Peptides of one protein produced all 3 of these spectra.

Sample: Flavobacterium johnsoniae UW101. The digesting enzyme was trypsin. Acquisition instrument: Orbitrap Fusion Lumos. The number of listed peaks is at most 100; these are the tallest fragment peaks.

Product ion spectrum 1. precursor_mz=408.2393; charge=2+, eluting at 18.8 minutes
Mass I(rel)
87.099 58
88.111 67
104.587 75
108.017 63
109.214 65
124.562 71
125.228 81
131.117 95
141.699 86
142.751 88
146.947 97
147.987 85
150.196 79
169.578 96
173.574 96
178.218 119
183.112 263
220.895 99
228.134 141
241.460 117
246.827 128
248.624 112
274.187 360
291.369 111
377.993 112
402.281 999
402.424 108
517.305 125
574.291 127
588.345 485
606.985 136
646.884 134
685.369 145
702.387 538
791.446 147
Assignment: LNADVRK
Match probability: 0.95
Peaks accounted for: 402.281: y(3)+ | 517.305: y(4)+ | 588.345: y(5)+ | 702.387: y(6)+ | 228.134: b(2)+

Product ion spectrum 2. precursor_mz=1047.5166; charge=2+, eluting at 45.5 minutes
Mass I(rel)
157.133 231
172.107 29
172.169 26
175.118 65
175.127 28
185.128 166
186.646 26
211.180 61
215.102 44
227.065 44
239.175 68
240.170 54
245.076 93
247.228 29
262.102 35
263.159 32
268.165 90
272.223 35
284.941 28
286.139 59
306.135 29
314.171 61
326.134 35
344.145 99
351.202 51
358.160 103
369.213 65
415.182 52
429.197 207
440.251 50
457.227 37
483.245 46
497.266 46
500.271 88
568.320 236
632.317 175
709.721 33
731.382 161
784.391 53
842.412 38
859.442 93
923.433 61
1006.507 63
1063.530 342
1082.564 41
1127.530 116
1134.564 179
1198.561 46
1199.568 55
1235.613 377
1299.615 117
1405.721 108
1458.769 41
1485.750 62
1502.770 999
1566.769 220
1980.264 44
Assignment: ALEDVPGITAGFQYPVNM[Oxidation]R
Match probability: 0.99
Peaks accounted for: 175.118: y(1)+ | 632.317: y(5)+ | 923.433: y(7)+ | 1127.530: y(9)+ | 1198.561: y(10)+ | 1299.615: y(11)+ | 1566.769: y(14)+ | 185.128: b(2)+ | 314.171: b(3)+ | 429.197: b(4)+ | 568.320: y(5)-CH4SO+ | 731.382: y(6)-CH4SO+ | 859.442: y(7)-CH4SO+ | 1006.507: y(8)-CH4SO+ | 1063.530: y(9)-CH4SO+ | 1134.564: y(10)-CH4SO+ | 1235.613: y(11)-CH4SO+ | 1405.721: y(13)-CH4SO+ | 1502.770: y(14)-CH4SO+ | 157.133: a(2)+ | 268.165: internal-PGI | 326.134: internal-EDV-H2O | 344.145: internal-EDV | 358.160: internal-LED | 369.213: internal-PGIT | 440.251: internal-PGITA | 457.227: internal-LEDV | 1199.568: y(10)+ M+1

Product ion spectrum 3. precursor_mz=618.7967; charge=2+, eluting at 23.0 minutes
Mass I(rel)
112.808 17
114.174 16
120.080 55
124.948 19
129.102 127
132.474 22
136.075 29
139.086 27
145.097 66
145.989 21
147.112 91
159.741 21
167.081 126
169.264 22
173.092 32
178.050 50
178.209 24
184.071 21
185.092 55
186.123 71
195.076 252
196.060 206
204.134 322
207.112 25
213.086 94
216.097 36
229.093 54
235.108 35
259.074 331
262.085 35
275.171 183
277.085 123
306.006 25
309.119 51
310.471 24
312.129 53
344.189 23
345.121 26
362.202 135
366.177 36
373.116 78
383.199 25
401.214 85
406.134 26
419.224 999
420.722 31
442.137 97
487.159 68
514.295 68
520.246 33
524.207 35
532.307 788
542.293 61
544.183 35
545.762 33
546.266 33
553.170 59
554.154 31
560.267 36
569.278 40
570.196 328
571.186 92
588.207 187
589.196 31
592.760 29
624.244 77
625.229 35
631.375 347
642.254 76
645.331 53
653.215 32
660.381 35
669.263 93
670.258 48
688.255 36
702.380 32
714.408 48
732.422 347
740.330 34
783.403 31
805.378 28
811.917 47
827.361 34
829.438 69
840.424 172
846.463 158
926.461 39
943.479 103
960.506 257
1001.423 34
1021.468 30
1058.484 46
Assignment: EM[Oxidation]NNTVIGSAGK
Match probability: 0.99
Peaks accounted for: 147.112: y(1)+ | 204.134: y(2)+ | 275.171: y(3)+ | 362.202: y(4)+ | 419.224: y(5)+ | 532.307: y(6)+ | 631.375: y(7)+ | 732.422: y(8)+ | 846.463: y(9)+ | 960.506: y(10)+ | 277.085: b(2)+ | 129.102: y(1)-H2O+ | 186.123: y(2)-H2O+ | 344.189: y(4)-H2O+ | 401.214: y(5)-H2O+ | 514.295: y(6)-H2O+ | 714.408: y(8)-H2O+ | 829.438: y(9)-NH3+ | 943.479: y(10)-NH3+ | 545.762: y(11)-NH3++ | 213.086: b(2)-CH4SO+ | 259.074: b(2)-H2O+ | 373.116: b(3)-H2O+ | 487.159: b(4)-H2O+ | 588.207: b(5)-H2O+ | 688.255: b(6)-NH3+ | 216.097: internal-NT | 229.093: internal-NN | 262.085: internal-M[Oxidation]N | 546.266: y(11)-NH3++ M+1
Probably co-isolated: FSSSSGYGGGSSR, 2+, precursor 618.27. Ions: 235.108: b(2)+ | 520.246: y(6)+ | 740.330: y(8)+ | 827.361: y(9)+ | 1001.423: y(11)+

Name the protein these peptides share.
Heavy metal efflux pump, CzcA family (Fjoh_4462, A5FBE9).

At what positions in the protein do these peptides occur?
EMNNTVIGSAGK (436-447), ALEDVPGITAGFQYPVNMR (657-675), LNADVRK (778-784).

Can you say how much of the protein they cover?
38/1446 residues (3%).